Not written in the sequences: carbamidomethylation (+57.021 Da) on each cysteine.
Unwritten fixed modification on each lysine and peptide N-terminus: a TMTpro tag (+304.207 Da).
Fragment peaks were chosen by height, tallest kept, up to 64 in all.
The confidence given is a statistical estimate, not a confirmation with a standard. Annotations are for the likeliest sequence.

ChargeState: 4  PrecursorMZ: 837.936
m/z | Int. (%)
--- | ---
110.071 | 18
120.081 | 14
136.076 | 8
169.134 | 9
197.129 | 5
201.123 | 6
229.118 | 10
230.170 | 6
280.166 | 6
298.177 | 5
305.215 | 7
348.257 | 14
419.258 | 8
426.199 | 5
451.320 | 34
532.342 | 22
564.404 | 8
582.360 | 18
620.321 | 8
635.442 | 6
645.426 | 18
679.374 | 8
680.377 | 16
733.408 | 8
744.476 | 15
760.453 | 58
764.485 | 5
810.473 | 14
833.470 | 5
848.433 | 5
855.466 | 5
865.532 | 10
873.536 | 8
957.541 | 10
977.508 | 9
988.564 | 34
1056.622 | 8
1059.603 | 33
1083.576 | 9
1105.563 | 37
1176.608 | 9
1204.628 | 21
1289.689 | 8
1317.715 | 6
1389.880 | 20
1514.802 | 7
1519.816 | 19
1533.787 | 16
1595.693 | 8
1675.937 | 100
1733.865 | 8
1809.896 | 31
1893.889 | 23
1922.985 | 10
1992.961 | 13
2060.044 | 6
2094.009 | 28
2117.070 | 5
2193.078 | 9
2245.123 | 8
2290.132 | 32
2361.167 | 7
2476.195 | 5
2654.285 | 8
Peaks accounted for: 451.320: y1 +K | 582.360: y2 +M | 810.473: y4 +DL | 957.541: y5 +F | 1289.689: y8 +GQF | 1733.865: y12 | 1893.889: y13 +C | 1992.961: y14 +V | 2094.009: y15 +T | 2193.078: y16 +V | 2290.132: y17 +P | 2361.167: y18 +A | 2476.195: y19 +D | 419.258: b1 +N | 532.342: b2 +L | 645.426: b3 +L | 760.453: b4 +D | 873.536: b5 +I | 988.564: b6 +D | 1059.603: b7 +A | 1809.896: b14 | 1922.985: b15 +I | 2060.044: b16 +H | 2117.070: b17 +G | 2245.123: b18 +Q | 2654.285: b21 +FFD | 169.134: internal PV-CO | 197.129: internal PV | 201.123: internal VT | 229.118: internal LD | 280.166: internal PVT-H2O | 298.177: internal PVT | 110.071: imm. H | 120.081: imm. F | 305.215: intact tag
Leading candidate: NLLDIDAPVTVCGDIHGQFFDLMK plus a sodium ion in place of a proton (+21.982 Da), site not determined
How sure: 0.90

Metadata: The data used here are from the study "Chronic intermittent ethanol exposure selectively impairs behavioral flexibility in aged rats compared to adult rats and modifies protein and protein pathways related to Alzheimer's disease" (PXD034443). The biological source of the sample is Rattus norvegicus. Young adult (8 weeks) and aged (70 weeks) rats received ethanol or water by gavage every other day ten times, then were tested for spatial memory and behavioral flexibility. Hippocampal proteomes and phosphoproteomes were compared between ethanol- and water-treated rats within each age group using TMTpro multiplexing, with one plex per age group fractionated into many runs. The sample: material: hippocampus; time: young adult (8 weeks old at start); tmt mix: ethanol gavage and water gavage rats; fraction: 6. Digestion enzyme: trypsin. Mass spectrometer: Q Exactive HF.